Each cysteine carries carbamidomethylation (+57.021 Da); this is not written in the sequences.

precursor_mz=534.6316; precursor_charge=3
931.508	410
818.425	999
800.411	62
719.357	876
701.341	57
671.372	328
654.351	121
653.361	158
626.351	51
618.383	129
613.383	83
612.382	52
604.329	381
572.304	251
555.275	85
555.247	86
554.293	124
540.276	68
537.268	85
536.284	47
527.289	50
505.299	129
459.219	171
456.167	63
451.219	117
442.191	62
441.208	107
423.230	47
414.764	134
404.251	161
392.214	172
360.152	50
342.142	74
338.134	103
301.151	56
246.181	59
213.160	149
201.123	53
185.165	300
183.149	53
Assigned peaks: [(246.181, "y2"), (404.251, "y4"), (604.329, "y6"), (719.357, "y7"), (818.425, "y8"), (931.508, "y9"), (213.160, "b2"), (572.304, "b6"), (671.372, "b7"), (701.341, "y7-H2O"), (800.411, "y8-H2O"), (554.293, "b6-H2O"), (555.275, "b6-NH3"), (653.361, "b7-H2O"), (654.351, "b7-NH3"), (185.165, "a2"), (201.123, "int(LS)"), (301.151, "int(SNV)"), (360.152, "int(SASN)")]
Peptide call: VLSASNVLVDAEGTVK 0.99
Modifications: none
Formula: C69H120N18O25
Error: +3.6 ppm
Explained intensity: 71%
From protein: eIF-2-alpha kinase GCN2 (EIF2AK4, Q9P2K8)
Residues: 425-440
Organism: Homo sapiens

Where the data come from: The sample is from Homo sapiens. The sample: run type: fraction series; material: cell lysate tryptic digest; method: 2D SCX-RP UHPLC-MS/MS, long gradients; fraction: SCX 10 mM salt step. Digest: trypsin. MS/MS fragmentation: HCD.